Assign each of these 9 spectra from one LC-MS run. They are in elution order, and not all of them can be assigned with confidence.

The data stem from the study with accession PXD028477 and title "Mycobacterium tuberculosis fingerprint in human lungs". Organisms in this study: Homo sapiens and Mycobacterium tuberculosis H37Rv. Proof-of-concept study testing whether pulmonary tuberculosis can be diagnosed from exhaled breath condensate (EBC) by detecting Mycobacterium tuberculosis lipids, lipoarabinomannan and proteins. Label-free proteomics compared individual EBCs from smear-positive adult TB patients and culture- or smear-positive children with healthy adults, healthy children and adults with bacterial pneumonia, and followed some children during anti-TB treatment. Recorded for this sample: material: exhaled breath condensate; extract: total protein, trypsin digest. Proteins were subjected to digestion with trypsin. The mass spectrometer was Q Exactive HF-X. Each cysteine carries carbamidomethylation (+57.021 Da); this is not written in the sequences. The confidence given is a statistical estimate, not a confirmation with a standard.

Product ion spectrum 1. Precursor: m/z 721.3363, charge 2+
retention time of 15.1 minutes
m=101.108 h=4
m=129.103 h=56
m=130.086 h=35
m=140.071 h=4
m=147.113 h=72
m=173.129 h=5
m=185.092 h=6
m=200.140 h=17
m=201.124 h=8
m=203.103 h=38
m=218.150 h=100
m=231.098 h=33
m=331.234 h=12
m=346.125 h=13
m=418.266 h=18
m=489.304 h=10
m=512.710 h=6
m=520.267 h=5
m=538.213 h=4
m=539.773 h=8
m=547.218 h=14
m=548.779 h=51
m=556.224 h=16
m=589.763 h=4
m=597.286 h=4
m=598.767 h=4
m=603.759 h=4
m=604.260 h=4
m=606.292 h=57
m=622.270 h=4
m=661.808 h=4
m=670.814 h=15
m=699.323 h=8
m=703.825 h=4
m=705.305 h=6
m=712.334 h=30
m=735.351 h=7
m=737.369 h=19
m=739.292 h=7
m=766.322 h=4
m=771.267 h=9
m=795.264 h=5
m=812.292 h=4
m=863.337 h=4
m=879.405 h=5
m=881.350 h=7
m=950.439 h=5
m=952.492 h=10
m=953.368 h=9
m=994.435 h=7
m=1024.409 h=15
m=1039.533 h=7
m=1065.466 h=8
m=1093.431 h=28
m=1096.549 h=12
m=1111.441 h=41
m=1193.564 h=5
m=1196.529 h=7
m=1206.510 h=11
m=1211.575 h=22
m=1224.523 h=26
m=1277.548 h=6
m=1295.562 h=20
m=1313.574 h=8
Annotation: no ion series assigned
Best match: no confident match
Precursor neutral mass: 1440.658 Da

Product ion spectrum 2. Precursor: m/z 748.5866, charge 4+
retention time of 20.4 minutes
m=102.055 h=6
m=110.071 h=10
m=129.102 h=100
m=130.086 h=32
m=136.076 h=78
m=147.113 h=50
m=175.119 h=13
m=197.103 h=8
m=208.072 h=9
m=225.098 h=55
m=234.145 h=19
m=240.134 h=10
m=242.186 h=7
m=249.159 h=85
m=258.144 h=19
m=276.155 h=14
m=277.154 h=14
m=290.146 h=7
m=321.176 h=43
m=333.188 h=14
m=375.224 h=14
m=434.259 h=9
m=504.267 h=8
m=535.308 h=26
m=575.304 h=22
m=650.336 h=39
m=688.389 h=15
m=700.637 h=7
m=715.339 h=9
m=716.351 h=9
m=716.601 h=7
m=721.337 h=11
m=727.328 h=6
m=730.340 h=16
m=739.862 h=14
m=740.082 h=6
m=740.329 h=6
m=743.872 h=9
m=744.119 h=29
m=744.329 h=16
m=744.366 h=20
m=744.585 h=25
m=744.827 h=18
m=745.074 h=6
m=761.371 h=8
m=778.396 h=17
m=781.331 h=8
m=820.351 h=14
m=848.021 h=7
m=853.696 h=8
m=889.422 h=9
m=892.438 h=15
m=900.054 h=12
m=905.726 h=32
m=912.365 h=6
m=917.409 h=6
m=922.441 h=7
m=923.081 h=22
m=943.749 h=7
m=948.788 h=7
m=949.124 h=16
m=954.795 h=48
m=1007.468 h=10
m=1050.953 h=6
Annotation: no ion series assigned
Best match: unassigned
Precursor neutral mass: 2990.317 Da

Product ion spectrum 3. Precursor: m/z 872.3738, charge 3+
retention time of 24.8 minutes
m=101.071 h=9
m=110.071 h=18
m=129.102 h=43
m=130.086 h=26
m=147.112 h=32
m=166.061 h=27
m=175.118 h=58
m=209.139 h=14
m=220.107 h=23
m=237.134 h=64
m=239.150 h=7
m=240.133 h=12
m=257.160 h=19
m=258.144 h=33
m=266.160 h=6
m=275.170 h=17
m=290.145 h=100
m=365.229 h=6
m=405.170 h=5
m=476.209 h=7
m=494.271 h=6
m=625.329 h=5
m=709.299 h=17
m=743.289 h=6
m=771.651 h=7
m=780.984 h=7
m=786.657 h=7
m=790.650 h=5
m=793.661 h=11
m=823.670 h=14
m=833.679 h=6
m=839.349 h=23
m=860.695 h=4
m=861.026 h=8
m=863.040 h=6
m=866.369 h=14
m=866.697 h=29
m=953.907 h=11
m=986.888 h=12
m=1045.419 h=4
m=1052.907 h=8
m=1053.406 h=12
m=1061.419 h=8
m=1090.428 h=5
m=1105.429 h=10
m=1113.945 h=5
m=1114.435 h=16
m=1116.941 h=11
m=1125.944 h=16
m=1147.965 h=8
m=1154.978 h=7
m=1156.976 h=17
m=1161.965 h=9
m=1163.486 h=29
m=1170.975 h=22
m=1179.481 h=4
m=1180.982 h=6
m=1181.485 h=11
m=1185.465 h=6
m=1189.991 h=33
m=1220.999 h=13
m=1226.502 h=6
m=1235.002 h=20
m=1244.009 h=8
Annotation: no ion series assigned
Best match: no reliable match
Precursor neutral mass: 2614.100 Da

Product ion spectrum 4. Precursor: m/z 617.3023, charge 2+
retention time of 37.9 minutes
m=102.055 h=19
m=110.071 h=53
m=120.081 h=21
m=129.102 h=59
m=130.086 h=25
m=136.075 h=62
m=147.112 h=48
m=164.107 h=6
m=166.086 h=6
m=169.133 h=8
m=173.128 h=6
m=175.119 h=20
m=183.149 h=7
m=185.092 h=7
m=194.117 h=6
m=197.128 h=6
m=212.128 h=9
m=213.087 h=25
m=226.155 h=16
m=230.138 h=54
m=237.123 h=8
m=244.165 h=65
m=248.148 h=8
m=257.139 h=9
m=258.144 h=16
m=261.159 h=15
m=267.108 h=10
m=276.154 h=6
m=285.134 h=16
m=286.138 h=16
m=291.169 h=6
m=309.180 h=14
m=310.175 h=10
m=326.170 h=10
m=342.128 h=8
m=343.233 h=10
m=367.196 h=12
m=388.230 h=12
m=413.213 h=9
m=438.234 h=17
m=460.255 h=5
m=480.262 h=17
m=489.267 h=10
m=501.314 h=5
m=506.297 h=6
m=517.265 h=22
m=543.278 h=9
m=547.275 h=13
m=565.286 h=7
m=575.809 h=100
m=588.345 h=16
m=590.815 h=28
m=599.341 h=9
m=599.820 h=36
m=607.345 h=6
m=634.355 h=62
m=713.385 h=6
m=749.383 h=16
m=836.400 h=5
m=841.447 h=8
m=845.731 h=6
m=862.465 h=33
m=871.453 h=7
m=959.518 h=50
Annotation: no ion series assigned
Best match: no confident match
Precursor neutral mass: 1232.590 Da

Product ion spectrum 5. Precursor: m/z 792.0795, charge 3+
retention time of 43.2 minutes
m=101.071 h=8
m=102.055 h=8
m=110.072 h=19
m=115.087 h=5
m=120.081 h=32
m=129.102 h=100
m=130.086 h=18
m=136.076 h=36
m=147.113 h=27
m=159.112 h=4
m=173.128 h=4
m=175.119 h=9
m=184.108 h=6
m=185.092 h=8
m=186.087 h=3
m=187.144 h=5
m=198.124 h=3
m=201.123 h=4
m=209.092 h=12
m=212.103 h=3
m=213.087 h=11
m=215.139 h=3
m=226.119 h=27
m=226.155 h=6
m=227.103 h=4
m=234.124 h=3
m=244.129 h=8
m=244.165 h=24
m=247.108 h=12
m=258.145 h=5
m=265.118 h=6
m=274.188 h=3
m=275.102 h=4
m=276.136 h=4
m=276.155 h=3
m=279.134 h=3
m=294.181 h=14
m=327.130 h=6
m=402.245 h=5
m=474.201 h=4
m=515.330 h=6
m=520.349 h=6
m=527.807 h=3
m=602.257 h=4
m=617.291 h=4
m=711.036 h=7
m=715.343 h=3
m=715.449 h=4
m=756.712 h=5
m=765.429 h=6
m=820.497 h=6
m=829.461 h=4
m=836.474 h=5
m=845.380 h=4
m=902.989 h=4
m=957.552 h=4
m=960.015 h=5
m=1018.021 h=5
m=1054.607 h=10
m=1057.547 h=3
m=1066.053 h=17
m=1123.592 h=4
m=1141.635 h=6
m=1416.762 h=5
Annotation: 147.113 (y1+) | 294.181 (y2+) | 520.349 (y4+) | 820.497 (y7+) | 957.552 (y8+) | 1054.607 (y9+) | 527.807 (y9++) | 1141.635 (y10+) | 1416.762 (y12+) | 765.429 (y13++) | 829.461 (y14++) | 902.989 (y15++) | 960.015 (y16++) | 1066.053 (y18++) | 711.036 (y18+++) | 244.129 (b2+) | 845.380 (b7+) | 129.102 (y1-H2O+) | 130.086 (y1-NH3+) | 1057.547 (y18-NH3++) | 226.119 (b2-H2O+) | 227.103 (b2-NH3+) | 327.130 (internal PDN) | 474.201 (internal PDNF) | 602.257 (internal PDNFQ) | 715.343 (internal PDNFQL) | 101.071 (imm Q) | 110.072 (imm H) | 120.081 (imm F)
Best match: DKPDNFQLFQSPHGKDLLFK
Confidence: 99%
Matched intensity: 61%
Precursor neutral mass: 2373.217 Da
Order not shown by the fragments: D1-K2, P3-D4, F9-Q10, G14-D16

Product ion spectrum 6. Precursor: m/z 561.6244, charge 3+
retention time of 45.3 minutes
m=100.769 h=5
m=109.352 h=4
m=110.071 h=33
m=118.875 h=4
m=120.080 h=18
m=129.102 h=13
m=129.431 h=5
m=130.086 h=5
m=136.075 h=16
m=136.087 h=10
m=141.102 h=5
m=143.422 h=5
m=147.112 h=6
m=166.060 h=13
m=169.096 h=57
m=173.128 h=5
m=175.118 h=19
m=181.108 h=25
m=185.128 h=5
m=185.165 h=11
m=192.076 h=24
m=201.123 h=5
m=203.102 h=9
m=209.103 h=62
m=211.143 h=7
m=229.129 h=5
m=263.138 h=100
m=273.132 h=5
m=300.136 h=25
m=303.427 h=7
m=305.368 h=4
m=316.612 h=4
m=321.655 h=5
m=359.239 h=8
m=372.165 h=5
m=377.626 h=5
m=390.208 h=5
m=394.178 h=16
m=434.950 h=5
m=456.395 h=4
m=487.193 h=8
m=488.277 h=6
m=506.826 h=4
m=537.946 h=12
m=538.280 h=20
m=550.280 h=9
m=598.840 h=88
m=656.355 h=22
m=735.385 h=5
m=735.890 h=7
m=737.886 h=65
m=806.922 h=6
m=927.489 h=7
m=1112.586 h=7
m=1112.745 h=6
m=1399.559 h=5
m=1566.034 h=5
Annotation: no ion series assigned
Best match: none found
Precursor neutral mass: 1681.851 Da

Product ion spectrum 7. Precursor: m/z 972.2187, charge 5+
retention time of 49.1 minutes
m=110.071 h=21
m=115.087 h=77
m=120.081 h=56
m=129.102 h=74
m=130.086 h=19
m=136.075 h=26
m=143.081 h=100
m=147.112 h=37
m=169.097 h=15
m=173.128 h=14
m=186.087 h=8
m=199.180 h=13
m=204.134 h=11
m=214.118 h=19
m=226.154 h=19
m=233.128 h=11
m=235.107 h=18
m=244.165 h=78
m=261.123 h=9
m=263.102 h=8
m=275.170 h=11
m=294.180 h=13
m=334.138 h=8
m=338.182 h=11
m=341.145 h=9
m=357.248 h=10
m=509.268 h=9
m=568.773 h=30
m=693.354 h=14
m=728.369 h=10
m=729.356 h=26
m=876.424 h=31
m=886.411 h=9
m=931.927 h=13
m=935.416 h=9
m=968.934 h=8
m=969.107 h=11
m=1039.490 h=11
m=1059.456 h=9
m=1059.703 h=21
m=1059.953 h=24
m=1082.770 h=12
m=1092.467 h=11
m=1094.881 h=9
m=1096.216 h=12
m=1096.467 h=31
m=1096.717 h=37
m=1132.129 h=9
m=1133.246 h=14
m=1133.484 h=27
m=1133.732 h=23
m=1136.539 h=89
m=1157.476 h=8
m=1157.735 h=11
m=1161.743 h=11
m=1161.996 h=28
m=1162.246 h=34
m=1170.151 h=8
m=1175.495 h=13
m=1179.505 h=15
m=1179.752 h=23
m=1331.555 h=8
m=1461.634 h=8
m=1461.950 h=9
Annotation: no ion series assigned
Best match: unassigned
Precursor neutral mass: 4856.057 Da

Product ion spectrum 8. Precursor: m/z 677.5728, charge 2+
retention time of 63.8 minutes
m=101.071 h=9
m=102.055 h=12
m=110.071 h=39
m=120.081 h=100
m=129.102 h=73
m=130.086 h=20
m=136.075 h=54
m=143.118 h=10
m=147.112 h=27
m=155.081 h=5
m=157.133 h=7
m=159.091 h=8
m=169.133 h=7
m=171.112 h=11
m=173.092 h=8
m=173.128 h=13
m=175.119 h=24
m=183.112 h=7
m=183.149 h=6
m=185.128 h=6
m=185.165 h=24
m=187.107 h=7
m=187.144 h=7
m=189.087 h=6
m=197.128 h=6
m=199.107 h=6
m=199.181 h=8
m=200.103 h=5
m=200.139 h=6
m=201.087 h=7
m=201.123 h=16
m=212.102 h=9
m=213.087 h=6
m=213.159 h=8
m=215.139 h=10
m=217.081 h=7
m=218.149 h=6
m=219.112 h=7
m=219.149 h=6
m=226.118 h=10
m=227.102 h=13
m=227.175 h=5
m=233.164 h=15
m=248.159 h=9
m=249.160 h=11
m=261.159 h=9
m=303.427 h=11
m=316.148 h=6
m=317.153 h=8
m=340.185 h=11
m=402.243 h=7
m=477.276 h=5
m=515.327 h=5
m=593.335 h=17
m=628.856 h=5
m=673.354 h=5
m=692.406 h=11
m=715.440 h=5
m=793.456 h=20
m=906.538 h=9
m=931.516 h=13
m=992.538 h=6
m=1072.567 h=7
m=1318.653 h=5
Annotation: no ion series assigned
Best match: no reliable match
Precursor neutral mass: 1353.131 Da

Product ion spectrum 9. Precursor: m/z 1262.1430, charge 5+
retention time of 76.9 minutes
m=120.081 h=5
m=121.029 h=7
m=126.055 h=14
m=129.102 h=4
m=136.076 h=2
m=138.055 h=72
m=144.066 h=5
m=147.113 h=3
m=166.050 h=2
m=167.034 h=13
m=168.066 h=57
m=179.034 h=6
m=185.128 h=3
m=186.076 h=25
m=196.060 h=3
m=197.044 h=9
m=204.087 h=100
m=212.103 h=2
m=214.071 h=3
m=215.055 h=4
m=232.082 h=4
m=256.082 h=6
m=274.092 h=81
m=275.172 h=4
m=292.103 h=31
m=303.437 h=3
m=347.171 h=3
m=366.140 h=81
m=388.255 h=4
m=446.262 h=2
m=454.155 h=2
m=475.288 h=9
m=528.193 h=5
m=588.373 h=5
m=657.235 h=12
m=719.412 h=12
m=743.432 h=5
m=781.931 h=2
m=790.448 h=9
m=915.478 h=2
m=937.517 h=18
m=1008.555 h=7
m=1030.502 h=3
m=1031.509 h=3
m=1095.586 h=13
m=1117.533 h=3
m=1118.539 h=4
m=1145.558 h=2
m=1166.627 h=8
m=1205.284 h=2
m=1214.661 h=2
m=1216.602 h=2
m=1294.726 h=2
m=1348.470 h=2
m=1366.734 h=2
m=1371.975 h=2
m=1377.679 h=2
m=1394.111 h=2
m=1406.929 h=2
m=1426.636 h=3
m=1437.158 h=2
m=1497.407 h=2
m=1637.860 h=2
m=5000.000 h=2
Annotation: no ion series assigned
Best match: unknown
Precursor neutral mass: 6305.679 Da